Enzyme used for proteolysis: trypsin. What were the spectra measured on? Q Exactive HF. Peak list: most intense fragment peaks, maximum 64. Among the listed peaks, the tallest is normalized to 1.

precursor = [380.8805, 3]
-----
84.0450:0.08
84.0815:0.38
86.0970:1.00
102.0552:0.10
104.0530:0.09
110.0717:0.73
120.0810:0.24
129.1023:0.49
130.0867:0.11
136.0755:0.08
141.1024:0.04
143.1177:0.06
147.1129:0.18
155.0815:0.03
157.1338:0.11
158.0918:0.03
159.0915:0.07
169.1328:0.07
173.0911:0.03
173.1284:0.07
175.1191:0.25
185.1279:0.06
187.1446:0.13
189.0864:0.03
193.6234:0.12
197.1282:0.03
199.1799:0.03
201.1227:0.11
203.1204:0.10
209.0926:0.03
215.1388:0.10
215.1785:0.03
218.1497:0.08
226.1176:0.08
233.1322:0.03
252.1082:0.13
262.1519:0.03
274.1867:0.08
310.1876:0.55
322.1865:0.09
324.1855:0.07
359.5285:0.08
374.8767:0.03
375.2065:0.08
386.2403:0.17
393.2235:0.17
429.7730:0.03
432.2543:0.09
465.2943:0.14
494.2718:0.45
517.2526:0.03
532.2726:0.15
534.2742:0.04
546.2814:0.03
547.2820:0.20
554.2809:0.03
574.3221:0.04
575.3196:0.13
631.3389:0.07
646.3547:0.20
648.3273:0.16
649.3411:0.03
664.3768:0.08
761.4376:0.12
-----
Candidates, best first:
#1 HNKPGITAFR - 99%
Modified residues: none
Theoretical neutral mass: 1139.6200 Da
Error: -0.3 ppm
Intensity explained: 49%
Backbone bonds with an ion: 8 of 9
Residues whose order the peaks leave open: H1-N2
Annotation: 84.0815 K-NH3 immonium | 86.0970 L/I immonium | 110.0717 H immonium | 120.0810 F immonium | 155.0815 internal PG | 158.0918 y1-NH3+ | 173.0911 internal TA | 175.1191 y1+ | 187.1446 internal IT-CO | 197.1282 internal IT-H2O | 215.1388 internal IT | 252.1082 b2+ | 322.1865 y2+ | 324.1855 b6++ | 374.8767 p-H2O+++ | 375.2065 p-NH3+++ | 393.2235 y3+ | 494.2718 y4+ | 517.2526 b5-NH3+ | 534.2742 b5+ | 664.3768 y6+ | 761.4376 y7+